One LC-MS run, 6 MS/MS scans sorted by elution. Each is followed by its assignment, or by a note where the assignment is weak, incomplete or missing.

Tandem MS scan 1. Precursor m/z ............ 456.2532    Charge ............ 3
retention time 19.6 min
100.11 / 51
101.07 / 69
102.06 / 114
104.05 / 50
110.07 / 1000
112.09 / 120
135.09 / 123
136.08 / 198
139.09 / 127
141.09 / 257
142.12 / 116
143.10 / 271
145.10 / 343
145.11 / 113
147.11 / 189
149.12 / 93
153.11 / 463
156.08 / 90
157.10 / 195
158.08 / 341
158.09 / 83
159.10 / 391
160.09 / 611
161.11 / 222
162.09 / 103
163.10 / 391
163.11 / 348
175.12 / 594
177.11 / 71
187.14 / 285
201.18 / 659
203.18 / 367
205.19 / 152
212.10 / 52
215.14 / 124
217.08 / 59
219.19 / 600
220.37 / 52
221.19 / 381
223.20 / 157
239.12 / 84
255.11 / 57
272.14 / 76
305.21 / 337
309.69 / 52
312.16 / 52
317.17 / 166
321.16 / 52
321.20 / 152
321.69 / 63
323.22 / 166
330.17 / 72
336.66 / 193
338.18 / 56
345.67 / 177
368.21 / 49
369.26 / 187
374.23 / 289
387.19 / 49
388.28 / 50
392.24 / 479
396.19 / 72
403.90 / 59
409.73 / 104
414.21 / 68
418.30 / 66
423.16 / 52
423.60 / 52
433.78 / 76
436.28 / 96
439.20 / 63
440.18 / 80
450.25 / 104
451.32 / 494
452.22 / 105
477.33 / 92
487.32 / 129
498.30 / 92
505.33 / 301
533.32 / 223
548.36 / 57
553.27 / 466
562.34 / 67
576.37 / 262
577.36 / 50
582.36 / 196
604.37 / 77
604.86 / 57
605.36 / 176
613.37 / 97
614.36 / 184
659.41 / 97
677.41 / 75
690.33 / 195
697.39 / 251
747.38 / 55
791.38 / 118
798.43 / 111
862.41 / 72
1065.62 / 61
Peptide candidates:
  [+304.2054]-SIATHTNYR, almost certain, 99%
Chemical formula: C52[13C]7H95N18[15N]O18; Explained intensity: 29%; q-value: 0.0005
Fragment assignments: 175.12 y1, 338.18 y2, 452.22 y3, 553.27 y4, 690.33 y5, 345.67 y5++, 791.38 y6, 396.19 y6++, 862.41 y7, 392.24 b1, 505.33 b2, 576.37 b3, 677.41 b4, 158.09 y1-NH3, 321.16 y2-NH3, 336.66 y5-H2O++, 387.19 y6-H2O++, 487.32 b2-H2O, 659.41 b4-H2O, 477.33 a2, 548.36 a3, 450.25 p-H2O+++, 110.07 immonium H, 112.09 immonium R-NH3, 136.08 immonium Y

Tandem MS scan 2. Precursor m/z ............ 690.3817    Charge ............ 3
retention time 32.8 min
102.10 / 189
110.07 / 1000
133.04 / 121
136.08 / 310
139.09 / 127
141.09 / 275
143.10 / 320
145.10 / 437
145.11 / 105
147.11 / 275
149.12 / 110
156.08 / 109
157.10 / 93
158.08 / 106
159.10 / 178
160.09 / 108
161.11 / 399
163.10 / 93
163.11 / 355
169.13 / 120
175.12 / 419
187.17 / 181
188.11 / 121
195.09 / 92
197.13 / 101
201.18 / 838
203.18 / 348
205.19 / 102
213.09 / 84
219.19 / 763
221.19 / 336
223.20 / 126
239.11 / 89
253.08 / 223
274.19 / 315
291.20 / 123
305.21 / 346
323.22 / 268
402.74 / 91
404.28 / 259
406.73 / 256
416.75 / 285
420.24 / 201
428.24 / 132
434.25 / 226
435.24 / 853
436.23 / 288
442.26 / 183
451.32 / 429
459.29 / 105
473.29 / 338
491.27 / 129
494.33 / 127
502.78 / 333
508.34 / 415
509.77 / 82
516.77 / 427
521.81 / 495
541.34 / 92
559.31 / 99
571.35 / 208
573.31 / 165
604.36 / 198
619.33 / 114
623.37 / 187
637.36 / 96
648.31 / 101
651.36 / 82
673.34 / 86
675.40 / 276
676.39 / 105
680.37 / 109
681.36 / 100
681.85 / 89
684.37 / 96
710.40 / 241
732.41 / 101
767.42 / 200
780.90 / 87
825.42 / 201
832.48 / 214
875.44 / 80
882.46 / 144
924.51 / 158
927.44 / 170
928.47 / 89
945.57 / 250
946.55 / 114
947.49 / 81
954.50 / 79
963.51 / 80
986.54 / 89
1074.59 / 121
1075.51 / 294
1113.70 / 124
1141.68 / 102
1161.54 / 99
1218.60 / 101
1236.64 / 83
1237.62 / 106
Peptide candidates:
  [+304.2054]-DAIAHGYIVDSDGK[+304.2054], more likely than not, 75%
Fragment assignments: 451.32 y1, 508.34 y2, 623.37 y3, 710.40 y4, 825.42 y5, 924.51 y6, 420.24 b1, 491.27 b2, 604.36 b3, 675.40 b4, 406.73 b5++, 435.24 b6++, 516.77 b7++, 573.31 b8++, 680.37 b10++, 684.37 p-H2O+++, 110.07 immonium H, 136.08 immonium Y

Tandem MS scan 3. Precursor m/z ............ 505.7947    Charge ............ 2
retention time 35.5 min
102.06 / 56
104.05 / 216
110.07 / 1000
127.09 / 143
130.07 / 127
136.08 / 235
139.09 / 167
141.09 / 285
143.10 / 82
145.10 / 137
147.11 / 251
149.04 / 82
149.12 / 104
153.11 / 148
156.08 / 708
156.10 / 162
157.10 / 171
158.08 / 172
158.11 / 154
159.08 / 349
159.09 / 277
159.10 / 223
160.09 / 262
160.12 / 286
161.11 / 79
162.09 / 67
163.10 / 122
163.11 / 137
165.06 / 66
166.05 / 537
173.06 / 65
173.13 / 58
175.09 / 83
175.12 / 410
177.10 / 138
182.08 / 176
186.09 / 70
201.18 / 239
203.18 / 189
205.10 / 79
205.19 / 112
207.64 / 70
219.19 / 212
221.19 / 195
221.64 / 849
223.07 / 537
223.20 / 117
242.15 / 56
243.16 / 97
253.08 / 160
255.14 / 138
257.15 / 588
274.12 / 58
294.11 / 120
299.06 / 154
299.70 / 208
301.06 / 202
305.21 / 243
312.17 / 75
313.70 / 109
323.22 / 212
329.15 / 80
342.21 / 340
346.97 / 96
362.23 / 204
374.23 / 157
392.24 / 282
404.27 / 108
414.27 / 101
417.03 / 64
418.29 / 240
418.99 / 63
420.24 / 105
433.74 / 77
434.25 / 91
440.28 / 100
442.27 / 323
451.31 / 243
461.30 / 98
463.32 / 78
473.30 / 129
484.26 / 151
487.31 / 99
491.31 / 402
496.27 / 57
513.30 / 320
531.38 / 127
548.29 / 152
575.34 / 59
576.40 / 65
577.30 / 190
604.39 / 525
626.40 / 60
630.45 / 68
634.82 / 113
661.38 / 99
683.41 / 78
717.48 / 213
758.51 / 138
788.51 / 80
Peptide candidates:
  [+304.2054]-SVILAGM[+15.9949], almost certain, 99%
Chemical formula: C37[13C]7H79N10[15N]O13S; Explained intensity: 19%; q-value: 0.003
Fragment assignments: 166.05 y1, 223.07 y2, 294.11 y3, 392.24 b1, 491.31 b2, 604.39 b3, 717.48 b4, 788.51 b5, 102.06 y1-CH4SO, 159.08 y2-CH4SO, 473.30 b2-H2O, 463.32 a2, 576.40 a3, 104.05 immonium M

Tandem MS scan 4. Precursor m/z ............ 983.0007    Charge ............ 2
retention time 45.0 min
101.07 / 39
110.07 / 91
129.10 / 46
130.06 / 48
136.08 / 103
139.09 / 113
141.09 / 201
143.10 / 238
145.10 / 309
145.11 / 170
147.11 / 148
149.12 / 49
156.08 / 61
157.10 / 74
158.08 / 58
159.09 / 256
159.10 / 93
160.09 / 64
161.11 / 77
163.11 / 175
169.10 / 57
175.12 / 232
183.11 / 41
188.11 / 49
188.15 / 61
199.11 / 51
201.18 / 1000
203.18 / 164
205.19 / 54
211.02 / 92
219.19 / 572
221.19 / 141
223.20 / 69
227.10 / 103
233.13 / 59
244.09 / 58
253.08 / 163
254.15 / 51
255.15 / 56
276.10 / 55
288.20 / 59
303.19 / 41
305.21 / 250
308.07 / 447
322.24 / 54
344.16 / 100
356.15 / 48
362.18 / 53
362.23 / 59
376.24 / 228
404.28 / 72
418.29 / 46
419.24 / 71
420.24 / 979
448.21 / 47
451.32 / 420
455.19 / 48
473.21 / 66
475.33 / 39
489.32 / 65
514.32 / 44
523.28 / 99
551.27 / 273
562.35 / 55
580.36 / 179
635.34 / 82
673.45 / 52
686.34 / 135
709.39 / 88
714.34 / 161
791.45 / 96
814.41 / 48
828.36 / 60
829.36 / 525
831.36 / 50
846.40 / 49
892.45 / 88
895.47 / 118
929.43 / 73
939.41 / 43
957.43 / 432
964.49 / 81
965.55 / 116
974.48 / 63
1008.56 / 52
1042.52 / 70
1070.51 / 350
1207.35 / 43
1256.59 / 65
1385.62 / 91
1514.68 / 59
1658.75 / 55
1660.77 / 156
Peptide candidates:
  [+304.2054]-DMYDQLWEEK[+304.2054], almost certain, 99%
Chemical formula: C74[13C]14H133N19[15N]2O27S; Explained intensity: 39%; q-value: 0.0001
Fragment assignments: 451.32 y1, 580.36 y2, 709.39 y3, 895.47 y4, 1008.56 y5, 420.24 b1, 551.27 b2, 714.34 b3, 829.36 b4, 957.43 b5, 1070.51 b6, 1256.59 b7, 1385.62 b8, 1514.68 b9, 562.35 y2-H2O, 939.41 b5-H2O, 523.28 a2, 686.34 a3, 929.43 a5, 974.48 p-NH3++, 101.07 immonium Q, 136.08 immonium Y, 159.09 immonium W, 305.21 tag ion

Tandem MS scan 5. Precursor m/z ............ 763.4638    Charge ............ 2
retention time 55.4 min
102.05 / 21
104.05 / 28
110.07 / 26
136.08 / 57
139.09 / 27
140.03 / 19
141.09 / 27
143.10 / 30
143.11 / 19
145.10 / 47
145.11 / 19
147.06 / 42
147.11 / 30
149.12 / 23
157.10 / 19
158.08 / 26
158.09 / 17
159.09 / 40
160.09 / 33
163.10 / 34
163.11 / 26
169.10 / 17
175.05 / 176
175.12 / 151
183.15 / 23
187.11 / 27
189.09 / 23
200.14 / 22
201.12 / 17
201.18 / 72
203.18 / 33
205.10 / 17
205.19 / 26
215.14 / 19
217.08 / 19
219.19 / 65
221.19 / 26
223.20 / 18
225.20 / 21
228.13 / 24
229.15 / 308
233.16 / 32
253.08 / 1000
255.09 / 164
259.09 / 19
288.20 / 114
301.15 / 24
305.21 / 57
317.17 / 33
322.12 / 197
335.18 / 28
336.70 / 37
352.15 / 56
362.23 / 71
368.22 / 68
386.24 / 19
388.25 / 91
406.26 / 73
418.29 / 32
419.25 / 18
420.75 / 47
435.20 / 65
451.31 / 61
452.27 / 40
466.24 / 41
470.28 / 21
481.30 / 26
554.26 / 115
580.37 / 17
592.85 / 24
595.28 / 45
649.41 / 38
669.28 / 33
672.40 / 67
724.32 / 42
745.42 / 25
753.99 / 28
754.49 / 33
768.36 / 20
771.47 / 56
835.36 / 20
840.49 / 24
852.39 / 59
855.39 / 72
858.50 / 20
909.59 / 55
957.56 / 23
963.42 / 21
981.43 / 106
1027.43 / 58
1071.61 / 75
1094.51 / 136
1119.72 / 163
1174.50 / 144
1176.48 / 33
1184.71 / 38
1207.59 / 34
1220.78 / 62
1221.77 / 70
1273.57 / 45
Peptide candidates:
  [+304.2054]-GGPGVVSVNIIPL, highly likely, 90%
Chemical formula: C63[13C]7H120N17[15N]O19; Explained intensity: 12%; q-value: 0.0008
Fragment assignments: 229.15 y2, 362.23 b1, 419.25 b2, 672.40 b5, 771.47 b6, 858.50 b7, 957.56 b8, 1071.61 b9, 1184.71 b10, 840.49 b7-H2O

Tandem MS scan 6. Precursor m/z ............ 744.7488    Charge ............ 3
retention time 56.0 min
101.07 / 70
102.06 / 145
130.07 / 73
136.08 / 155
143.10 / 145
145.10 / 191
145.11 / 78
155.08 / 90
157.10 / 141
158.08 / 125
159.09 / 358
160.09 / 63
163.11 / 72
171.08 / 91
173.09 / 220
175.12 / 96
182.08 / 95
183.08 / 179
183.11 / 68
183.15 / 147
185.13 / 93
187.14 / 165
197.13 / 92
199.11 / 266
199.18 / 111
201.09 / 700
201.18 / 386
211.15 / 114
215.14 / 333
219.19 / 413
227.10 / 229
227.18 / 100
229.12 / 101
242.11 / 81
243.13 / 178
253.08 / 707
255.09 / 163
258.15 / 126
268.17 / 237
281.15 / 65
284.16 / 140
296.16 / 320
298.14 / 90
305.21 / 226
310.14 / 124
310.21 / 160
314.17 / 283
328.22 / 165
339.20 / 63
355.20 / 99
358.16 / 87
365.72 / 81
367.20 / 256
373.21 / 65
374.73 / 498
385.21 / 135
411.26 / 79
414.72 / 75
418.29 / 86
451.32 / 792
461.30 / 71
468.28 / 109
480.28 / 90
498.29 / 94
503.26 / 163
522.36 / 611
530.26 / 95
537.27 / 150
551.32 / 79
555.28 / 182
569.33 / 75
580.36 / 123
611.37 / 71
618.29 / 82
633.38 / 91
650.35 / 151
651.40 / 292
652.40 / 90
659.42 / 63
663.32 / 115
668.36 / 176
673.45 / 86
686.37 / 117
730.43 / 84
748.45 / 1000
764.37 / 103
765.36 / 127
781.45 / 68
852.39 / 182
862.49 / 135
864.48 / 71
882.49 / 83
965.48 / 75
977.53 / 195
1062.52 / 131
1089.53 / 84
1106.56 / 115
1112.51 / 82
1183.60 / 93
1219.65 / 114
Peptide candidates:
  EAIASTIITIIEDNPEAK[+304.2054], almost certain, 99%
Chemical formula: C91[13C]7H166N23[15N]O34; Explained intensity: 53%; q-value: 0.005
Fragment assignments: 451.32 y1, 522.36 y2, 651.40 y3, 748.45 y4, 374.73 y4++, 862.49 y5, 977.53 y6, 1106.56 y7, 1219.65 y8, 201.09 b2, 314.17 b3, 385.21 b4, 686.37 b7, 633.38 y3-H2O, 730.43 y4-H2O, 365.72 y4-H2O++, 1089.53 y7-NH3, 183.08 b2-H2O, 296.16 b3-H2O, 367.20 b4-H2O, 555.28 b6-H2O, 668.36 b7-H2O, 781.45 b8-H2O, 882.49 b9-H2O, 102.06 a1, 173.09 a2, 185.13 AI internal, 187.14 TI-CO internal, 197.13 TI-H2O internal, 199.11 PE-CO internal, 199.18 II-CO internal, 215.14 TI internal, 227.10 PE internal, 227.18 II internal, 243.13 IE internal, 298.14 PEA internal, 310.21 TII-H2O internal, 328.22 TII internal, 358.16 IED internal, 373.21 IAST internal

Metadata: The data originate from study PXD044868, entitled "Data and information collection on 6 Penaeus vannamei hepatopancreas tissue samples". The material is from Penaeus vannamei. Experimental condition: material: hepatopancreas; treatment: white spot syndrome virus infection; time: 12 h post infection. The sample was digested using trypsin. Which instrument? Q Exactive HF.